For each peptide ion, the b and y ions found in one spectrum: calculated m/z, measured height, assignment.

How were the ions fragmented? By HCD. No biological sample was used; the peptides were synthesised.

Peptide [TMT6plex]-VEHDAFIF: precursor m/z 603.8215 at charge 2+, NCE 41
166.086 1 (y1)
329.239 3 (b1)
355.687 100 (b4^2)
391.206 23 (b5^2)
458.281 21 (b2)
595.340 4 (b3)
710.367 18 (b4)
781.404 8 (b5)
928.473 1 (b6)

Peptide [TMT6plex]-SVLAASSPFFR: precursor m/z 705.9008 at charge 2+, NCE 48
175.119 76 (y1)
317.202 100 (b1)
322.187 13 (y2)
416.271 66 (b2)
469.256 2 (y3)
529.355 58 (b3)
566.309 17 (y4)
600.392 57 (b4)
653.341 4 (y5)
671.429 24 (b5)
758.461 12 (b6)
811.410 4 (y7)
845.493 6 (b7)
882.447 6 (y8)
995.531 5 (y9)
1094.599 2 (y10)

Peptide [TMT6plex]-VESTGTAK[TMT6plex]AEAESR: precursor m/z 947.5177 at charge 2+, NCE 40
175.119 37 (y1)
262.151 100 (y2)
329.239 64 (b1)
391.194 6 (y3)
458.281 66 (b2)
462.231 62 (y4)
545.313 26 (b3)
591.273 7 (y5)
616.866 7 (b8^2)
624.841 9 (y10^2)
646.361 10 (b4)
652.385 12 (b9^2)
662.310 16 (y6)
675.365 5 (y11^2)
703.382 13 (b5)
716.906 22 (b10^2)
718.881 12 (y12^2)
752.425 8 (b11^2)
783.402 7 (y13^2)
804.430 12 (b6)
816.946 14 (b12^2)
860.462 10 (b13^2)
875.467 9 (b7)
1019.568 7 (y7)
1090.605 4 (y8)
1191.653 4 (y9)
1232.725 9 (b8)
1248.675 11 (y10)
1349.722 8 (y11)
1436.754 12 (y12)
1565.797 7 (y13)

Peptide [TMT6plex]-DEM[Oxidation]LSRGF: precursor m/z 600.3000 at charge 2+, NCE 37
166.086 41 (y1)
223.108 60 (y2)
345.197 100 (b1)
379.209 35 (y3)
466.241 33 (y4)
474.240 95 (b2)
489.250 25 (b6^2)
517.761 16 (b7^2)
579.325 51 (y5)
621.275 56 (b3)
726.360 8 (y6)
734.359 29 (b4)
821.391 19 (b5)
855.403 19 (y7)

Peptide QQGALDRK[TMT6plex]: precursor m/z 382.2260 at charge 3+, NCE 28
257.124 1 (b2)
266.692 25 (y2^2)
324.206 20 (y3^2)
376.276 16 (y1)
380.748 39 (y4^2)
385.201 17 (b7^2)
416.266 14 (y5^2)
444.777 100 (y6^2)
498.267 1 (b5)
508.806 11 (y7^2)

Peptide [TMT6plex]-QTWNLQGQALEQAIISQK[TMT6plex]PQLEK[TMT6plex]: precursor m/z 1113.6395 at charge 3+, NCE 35
358.229 29 (b1)
376.276 45 (y1)
459.276 16 (b2)
505.318 11 (y2)
600.889 8 (y6^2)
618.402 13 (y3)
645.356 13 (b3)
708.435 25 (y8^2)
759.399 40 (b4)
764.977 11 (y9^2)
821.519 7 (y10^2)
843.514 100 (y5)
857.037 5 (y11^2)
872.483 34 (b5)
921.067 8 (y12^2)
985.588 15 (y13^2)
1000.541 37 (b6)
1057.563 14 (b7)
1077.649 7 (y15^2)
1185.621 20 (b8)
1200.772 13 (y6)
1248.702 25 (b18^2)
1256.658 15 (b9)
1369.743 12 (b10)
1415.862 34 (y8)
1491.345 8 (y22^2)
1498.785 11 (b11)
1528.946 22 (y9)

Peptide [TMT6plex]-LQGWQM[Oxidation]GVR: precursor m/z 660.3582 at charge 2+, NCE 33
175.119 95 (y1)
274.187 6 (y2)
331.209 31 (y3)
343.254 100 (b1)
471.313 50 (b2)
478.244 3 (y4)
528.334 30 (b3)
606.303 3 (y5)
714.414 35 (b4)
842.472 34 (b5)
849.404 8 (y7)
977.462 10 (y8)
989.508 4 (b6)
1046.529 5 (b7)
1145.598 3 (b8)

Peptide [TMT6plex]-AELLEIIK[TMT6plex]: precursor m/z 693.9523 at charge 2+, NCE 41
301.207 30 (b1)
376.276 60 (y1)
430.250 77 (b2)
489.360 34 (y2)
543.334 58 (b3)
602.444 25 (y3)
656.418 45 (b4)
731.486 28 (y4)
785.461 100 (b5)
844.570 22 (y5)
898.545 42 (b6)
957.655 14 (y6)
1011.629 14 (b7)
1086.697 7 (y7)

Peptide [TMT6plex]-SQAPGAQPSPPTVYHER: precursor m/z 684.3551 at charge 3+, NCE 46
175.119 30 (y1)
302.646 2 (y4^2)
304.162 7 (y2)
317.202 25 (b1)
402.704 2 (y6^2)
441.220 10 (y3)
445.261 81 (b2)
451.230 5 (y7^2)
499.756 5 (y8^2)
516.298 100 (b3)
604.284 15 (y4)
613.351 7 (b4)
670.372 63 (b5)
703.352 11 (y5)
741.409 26 (b6)
804.400 16 (y6)
869.468 11 (b7)
901.453 31 (y7)
998.505 17 (y8)
1085.537 4 (y9)
1182.590 10 (y10)

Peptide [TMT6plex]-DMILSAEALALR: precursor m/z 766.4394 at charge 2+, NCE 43
175.119 76 (y1)
288.203 10 (y2)
345.197 100 (b1)
359.240 10 (y3)
472.324 6 (y4)
476.238 70 (b2)
543.361 35 (y5)
589.322 55 (b3)
672.404 3 (y6)
702.406 33 (b4)
743.441 7 (y7)
789.438 25 (b5)
830.473 17 (y8)
860.475 18 (b6)
943.557 18 (y9)
989.518 24 (b7)
1056.641 9 (y10)
1060.555 19 (b8)
1173.639 2 (b9)
1187.682 20 (y11)
1244.676 2 (b10)

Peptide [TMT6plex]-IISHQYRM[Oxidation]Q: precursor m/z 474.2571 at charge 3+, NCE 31
147.076 5 (y1)
294.112 2 (y2)
340.718 12 (b4^2)
343.254 21 (b1)
404.748 24 (b5^2)
439.701 4 (y6^2)
450.213 6 (y3)
456.338 35 (b2)
483.217 1 (y7^2)
486.279 4 (b6^2)
543.370 100 (b3)
564.330 7 (b7^2)
613.276 30 (y4)
637.847 2 (b8^2)
680.429 27 (b4)
741.335 26 (y5)
808.488 2 (b5)
878.394 2 (y6)
965.426 1 (y7)

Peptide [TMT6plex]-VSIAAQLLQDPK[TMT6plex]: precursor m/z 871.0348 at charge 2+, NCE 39
329.239 15 (b1)
376.276 9 (y1)
416.271 18 (b2)
473.328 100 (y2)
529.355 10 (b3)
588.355 3 (y3)
600.392 11 (b4)
671.429 7 (b5)
716.414 2 (y4)
799.488 10 (b6)
829.498 2 (y5)
912.572 6 (b7)
942.582 1 (y6)
1025.656 2 (b8)
1268.741 4 (b10)

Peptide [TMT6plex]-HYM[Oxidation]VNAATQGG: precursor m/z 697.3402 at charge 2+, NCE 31
133.061 1 (y2)
261.119 14 (y3)
362.167 9 (y4)
367.229 7 (b1)
433.204 2 (y5)
445.723 66 (b5^2)
481.242 100 (b6^2)
516.760 25 (b7^2)
530.292 6 (b2)
567.284 13 (b8^2)
631.313 4 (b9^2)
659.824 8 (b10^2)
677.328 8 (b3)
776.396 11 (b4)
890.439 12 (b5)
961.476 17 (b6)
1032.513 27 (b7)
1133.561 12 (b8)